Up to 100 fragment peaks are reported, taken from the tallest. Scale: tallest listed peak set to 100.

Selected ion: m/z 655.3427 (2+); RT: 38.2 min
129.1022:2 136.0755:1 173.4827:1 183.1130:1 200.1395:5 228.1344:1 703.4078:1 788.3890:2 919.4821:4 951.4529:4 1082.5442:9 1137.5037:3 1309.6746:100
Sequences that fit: {"NLYTDRETGKL": "90%"}
Modifications: none
Mass error: +2.6 ppm
Backbone bonds with an ion: 3 of 10
Organism: Homo sapiens
Precursor neutral mass: 1308.671 Da
Order taken from the database: N1-L2, T4-D5, R6-L11
Assigned peaks: imm(Y) = 136.0755 | a2 = 200.1395 | b2 = 228.1344 | y6 = 703.4078 | y8 = 919.4821 | y9 = 1082.5442 | prec = 1309.6746

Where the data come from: The sample was prepared from Homo sapiens. Take into account that no protease digestion was applied to these peptides. Spectrometer: Orbitrap Fusion.